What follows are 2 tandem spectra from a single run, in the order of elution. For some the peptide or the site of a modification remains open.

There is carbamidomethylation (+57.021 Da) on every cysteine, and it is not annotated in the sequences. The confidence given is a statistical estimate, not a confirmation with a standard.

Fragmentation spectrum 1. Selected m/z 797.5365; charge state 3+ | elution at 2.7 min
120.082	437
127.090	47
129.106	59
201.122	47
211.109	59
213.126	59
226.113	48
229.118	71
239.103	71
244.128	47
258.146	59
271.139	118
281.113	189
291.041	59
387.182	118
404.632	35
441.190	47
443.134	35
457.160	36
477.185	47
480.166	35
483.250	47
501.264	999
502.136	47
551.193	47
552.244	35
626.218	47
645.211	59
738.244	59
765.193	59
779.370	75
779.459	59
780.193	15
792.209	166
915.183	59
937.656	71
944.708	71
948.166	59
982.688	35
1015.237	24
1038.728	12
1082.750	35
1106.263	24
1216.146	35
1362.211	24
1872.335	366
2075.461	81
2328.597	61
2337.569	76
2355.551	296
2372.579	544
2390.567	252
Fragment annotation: no ion series assigned
ID: none found

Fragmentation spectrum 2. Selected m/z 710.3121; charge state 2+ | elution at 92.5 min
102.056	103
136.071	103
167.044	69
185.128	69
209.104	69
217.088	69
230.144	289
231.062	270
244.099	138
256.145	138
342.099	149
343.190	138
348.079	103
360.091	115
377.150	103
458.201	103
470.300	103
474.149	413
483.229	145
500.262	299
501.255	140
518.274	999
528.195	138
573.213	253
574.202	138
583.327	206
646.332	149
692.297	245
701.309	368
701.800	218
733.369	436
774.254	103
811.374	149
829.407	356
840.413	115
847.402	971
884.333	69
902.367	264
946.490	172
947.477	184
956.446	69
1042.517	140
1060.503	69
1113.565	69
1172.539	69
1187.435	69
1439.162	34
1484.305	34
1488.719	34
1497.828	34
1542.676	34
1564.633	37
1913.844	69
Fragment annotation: no ion series assigned
ID: no confident match

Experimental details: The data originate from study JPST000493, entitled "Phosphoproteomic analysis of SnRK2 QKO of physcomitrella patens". Recorded for this sample: organism: Physcomitrella patens. The peptides result from digestion with trypsin. Note that the instrument was TripleTOF 5600.